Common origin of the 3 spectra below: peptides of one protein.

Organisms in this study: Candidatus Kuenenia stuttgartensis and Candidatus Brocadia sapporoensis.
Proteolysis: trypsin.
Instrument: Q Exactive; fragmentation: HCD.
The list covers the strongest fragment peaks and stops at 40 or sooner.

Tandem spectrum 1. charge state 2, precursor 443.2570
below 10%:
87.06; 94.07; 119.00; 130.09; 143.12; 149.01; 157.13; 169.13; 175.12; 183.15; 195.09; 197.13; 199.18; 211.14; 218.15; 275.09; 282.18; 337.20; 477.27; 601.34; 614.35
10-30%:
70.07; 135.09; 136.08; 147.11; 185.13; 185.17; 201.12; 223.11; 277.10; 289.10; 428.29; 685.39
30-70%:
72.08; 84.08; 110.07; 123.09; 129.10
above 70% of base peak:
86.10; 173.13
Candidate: SLAGEPLAK
Posterior probability: 99%
Ion assignments: 70.07 -> P immonium; 84.08 -> K-NH3 immonium; 86.10 -> L/I immonium; 129.10 -> y1-H2O; 130.09 -> y1-NH3; 147.11 -> y1; 157.13 -> LA-CO internal; 173.13 -> a2; 183.15 -> PL-CO internal; 185.13 -> LA internal; 201.12 -> b2; 211.14 -> PL internal; 218.15 -> y2; 282.18 -> PLA internal; 428.29 -> y4; 614.35 -> y6; 685.39 -> y7

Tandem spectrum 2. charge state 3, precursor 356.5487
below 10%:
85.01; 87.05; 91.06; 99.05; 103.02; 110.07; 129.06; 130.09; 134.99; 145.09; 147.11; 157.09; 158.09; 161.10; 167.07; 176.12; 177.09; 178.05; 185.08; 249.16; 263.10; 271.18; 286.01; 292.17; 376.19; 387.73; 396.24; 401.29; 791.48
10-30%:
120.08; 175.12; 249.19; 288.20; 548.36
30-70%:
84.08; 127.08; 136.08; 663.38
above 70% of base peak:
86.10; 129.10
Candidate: LYKDFLLR
Posterior probability: 99%
Ion assignments: 84.08 -> K-NH3 immonium; 86.10 -> L/I immonium; 120.08 -> F immonium; 136.08 -> Y immonium; 158.09 -> y1-NH3; 175.12 -> y1; 176.12 -> y1+i; 249.16 -> a2; 263.10 -> DF internal; 271.18 -> y2-NH3; 288.20 -> y2; 292.17 -> YK internal; 376.19 -> DFL internal; 387.73 -> y6-NH3^2; 396.24 -> y6^2; 401.29 -> y3; 548.36 -> y4; 663.38 -> y5; 791.48 -> y6

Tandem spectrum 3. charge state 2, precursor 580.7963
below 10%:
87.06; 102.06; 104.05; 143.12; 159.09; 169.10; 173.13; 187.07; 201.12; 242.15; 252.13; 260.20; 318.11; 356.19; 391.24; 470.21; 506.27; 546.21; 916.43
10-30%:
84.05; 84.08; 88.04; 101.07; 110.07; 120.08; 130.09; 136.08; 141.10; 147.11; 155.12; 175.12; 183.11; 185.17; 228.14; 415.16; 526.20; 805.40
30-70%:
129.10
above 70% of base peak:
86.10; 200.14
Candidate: NIQPAMDMLK
Posterior probability: 99%
Ion assignments: 84.05 -> Q-NH3 immonium; 84.08 -> K-NH3 immonium; 86.10 -> L/I immonium; 87.06 -> a1; 88.04 -> D immonium; 101.07 -> Q immonium; 104.05 -> M immonium; 129.10 -> y1-H2O; 130.09 -> y1-NH3; 141.10 -> PA-CO internal; 147.11 -> y1; 169.10 -> PA internal; 200.14 -> a2; 228.14 -> b2; 242.15 -> IQ internal; 260.20 -> y2; 318.11 -> AMD internal; 356.19 -> b3; 391.24 -> y3; 415.16 -> PAMD internal; 506.27 -> y4; 546.21 -> PAMDM internal; 805.40 -> y7; 916.43 -> y8-NH3

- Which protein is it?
  Putative phosphoglucomutase (pgm, A0A6G7GY81, Kuenenia stuttgartiensis).

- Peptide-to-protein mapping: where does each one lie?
  LYKDFLLR (213-220), NIQPAMDMLK (285-294), SLAGEPLAK (453-461).

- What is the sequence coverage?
  That is 27 of 543 residues, so 5%.